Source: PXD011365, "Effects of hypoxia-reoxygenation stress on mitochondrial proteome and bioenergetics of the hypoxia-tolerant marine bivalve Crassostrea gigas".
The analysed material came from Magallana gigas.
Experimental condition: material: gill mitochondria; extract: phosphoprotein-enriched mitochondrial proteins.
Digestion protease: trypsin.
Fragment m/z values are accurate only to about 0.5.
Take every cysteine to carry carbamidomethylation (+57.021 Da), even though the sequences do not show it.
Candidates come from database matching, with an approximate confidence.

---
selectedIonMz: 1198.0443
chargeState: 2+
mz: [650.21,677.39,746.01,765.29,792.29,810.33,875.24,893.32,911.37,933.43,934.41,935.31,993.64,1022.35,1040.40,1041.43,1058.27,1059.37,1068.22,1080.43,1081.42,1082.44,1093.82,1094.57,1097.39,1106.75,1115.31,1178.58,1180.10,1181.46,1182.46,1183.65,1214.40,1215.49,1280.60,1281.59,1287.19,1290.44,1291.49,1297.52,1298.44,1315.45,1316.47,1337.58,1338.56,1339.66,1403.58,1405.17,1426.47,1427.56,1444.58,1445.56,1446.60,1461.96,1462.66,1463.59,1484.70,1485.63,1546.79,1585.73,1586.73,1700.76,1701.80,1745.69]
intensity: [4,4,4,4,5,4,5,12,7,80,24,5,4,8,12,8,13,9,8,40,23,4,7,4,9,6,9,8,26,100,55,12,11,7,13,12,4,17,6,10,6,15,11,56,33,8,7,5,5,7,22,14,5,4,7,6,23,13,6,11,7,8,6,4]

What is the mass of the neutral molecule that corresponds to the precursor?
2394.074 Da, the result of (m/z minus 1.00728) times 2.

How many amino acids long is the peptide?
It contains 22 residues.

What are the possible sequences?
EMFTDADTFGVTFPADMAITSK
Match confidence: firm

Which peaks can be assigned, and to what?
  650.21 y(6)+
  765.29 y(7)+
  792.29 b(7)-H2O+
  810.33 b(7)+
  893.32 b(8)-H2O+
  911.37 b(8)+
  933.43 y(9)+
  934.41 y(9)+ iso1
  1040.40 b(9)-H2O+
  1041.43 b(9)-H2O+ iso1
  1058.27 b(9)+
  1059.37 b(9)+ iso1
  1068.22 y(20)++
  1080.43 y(10)+
  1081.42 y(10)+ iso1
  1097.39 b(10)-H2O+
  1115.31 b(10)+
  1181.46 y(11)+
  1182.46 y(11)+ iso1
  1214.40 b(11)+
  1215.49 b(11)+ iso1
  1280.60 y(12)+
  1281.59 y(12)+ iso1
  1297.52 b(12)-H2O+
  1315.45 b(12)+
  1316.47 b(12)+ iso1
  1337.58 y(13)+
  1338.56 y(13)+ iso1
  1444.58 b(13)-H2O+
  1445.56 b(13)-H2O+ iso1
  1462.66 b(13)+
  1463.59 b(13)+ iso1
  1484.70 y(14)+
  1485.63 y(14)+ iso1
  1585.73 y(15)+
  1586.73 y(15)+ iso1
  1700.76 y(16)+
  1701.80 y(16)+ iso1
  1745.69 b(16)+

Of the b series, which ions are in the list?
b7, b8, b9, b10, b11, b12, b13 and b16.

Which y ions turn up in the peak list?
y6, y7, y9, y10, y11, y12, y13, y14, y15, y16 and y20.

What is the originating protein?
Phospholipid scramblase (CGI_10006166, K1PNC5), residues 389 to 410; number of other genes with the same peptide: 4.